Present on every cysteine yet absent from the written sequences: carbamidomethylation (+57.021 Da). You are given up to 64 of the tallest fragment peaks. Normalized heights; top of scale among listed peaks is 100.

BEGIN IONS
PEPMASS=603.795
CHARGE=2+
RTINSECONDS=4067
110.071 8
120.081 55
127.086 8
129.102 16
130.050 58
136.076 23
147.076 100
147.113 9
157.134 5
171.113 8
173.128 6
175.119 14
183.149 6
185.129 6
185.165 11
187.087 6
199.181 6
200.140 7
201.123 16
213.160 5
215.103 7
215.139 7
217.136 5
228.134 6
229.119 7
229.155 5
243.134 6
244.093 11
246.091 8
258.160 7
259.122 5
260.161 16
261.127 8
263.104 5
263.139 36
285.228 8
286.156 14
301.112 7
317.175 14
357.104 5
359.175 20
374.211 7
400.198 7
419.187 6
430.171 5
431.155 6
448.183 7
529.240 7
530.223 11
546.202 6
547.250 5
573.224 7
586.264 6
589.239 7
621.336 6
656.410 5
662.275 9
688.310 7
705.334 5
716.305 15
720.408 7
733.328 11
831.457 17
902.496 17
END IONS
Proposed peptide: VWNEGFVDIQ - high, 99%
Monoisotopic mass: 1205.5717 Da | Matched intensity: 48% | Bond coverage: 7 of 9 | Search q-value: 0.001 | Observed mass: 1205.575 Da | Termini: one end was not made by the enzyme | Residues the ladder does not order: V1-W2, V7-D8
Marked peaks:
imm. F	120.081
y1-NH3	130.050
y1	147.076
int. DI-CO	201.123
int. VD	215.103
int. DI	229.119
y2-NH3	243.134
int. NE	244.093
a2	258.160
y2	260.161
b2	286.156
int. NEG	301.112
b3	400.198
int. WNE	430.171
int. NEGF	448.183
b4	529.240
b5	586.264
a6	705.334
b6-NH3	716.305
b6	733.328

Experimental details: Peptides were produced with trypsin as the protease. Data were collected on Orbitrap Exploris 480.